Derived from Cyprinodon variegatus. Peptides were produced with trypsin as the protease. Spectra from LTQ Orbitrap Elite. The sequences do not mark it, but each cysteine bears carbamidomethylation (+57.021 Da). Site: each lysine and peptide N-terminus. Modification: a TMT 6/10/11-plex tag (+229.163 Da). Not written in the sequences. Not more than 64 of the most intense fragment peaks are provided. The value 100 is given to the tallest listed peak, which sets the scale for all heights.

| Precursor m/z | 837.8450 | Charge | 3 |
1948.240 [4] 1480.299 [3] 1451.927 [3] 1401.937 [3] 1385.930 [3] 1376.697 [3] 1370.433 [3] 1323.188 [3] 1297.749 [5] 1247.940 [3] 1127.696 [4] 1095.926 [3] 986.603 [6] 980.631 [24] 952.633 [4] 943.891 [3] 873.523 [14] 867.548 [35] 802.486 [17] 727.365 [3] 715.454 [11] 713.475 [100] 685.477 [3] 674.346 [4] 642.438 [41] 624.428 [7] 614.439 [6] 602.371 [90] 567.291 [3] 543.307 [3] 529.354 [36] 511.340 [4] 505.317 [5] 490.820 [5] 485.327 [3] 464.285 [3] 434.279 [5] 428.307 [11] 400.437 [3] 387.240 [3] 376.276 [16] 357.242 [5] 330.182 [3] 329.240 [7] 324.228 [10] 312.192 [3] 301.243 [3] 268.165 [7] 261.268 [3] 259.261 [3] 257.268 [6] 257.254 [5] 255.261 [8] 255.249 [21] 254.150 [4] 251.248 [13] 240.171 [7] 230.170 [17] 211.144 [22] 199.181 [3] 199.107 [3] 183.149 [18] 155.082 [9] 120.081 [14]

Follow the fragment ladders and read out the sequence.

The 3+ precursor at m/z 837.8450 corresponds to a neutral mass of 2510.513 Da.

Series: y; read from: C-terminus; start: water plus a proton (19.018):
y1 376.276: +357.258 = K(+229.16)
y2 505.317: +129.041 = E
y3 602.371: +97.054 = P
y4 715.454: +113.083 = L/I
y5 802.486: +87.032 = S
y6 873.523: +71.037 = A
y7 986.603: +113.080 = L/I
Delta mass, final y ion to intact peptide (MH+): 1524.92 = a gap, left open

Reading the b ions from the N-terminus, with a proton (1.007) as the start:
b1 329.240: +328.233 = V with the terminal +229.16
b2 428.307: +99.067 = V
b3 529.354: +101.047 = T
b4 642.438: +113.084 = L/I
b5 713.475: +71.037 = A
b7 867.548: +154.073 = tentatively G + P, order unknown
b8 980.631: +113.083 = L/I
b9 1127.696: +147.065 = F

b 1127.696 plus y 986.603 differs from the neutral mass plus two protons by 398.23 = a gap, left open

Result: VVTLA<154.073>LF<398.23>LASLPEK, incomplete where a mass is shown. Mass does not tell L from I, so L stands for either.

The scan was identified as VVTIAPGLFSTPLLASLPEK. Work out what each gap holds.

PG weighs 154.074, for the gap of 154.073.
STPL weighs 398.217, for the gap of 398.23.
The peptide's calculated mass is 2510.513 Da.

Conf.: very strong, 99%
Annotation:
120.081: immonium F
155.082: int(PG)
183.149: int(PL-CO)
199.107: int(TP)
211.144: int(PL)
230.170: intact tag
268.165: int(PGL)
301.243: a1
312.192: int(TPL)
324.228: int(PLL)
329.240: b1
376.276: y1
428.307: b2
505.317: y2
511.340: b3-H2O
529.354: b3
602.371: y3
614.439: a4
624.428: b4-H2O
642.438: b4
685.477: a5
713.475: b5
715.454: y4
802.486: y5
867.548: b7
873.523: y6
952.633: a8
980.631: b8
986.603: y7
1127.696: b9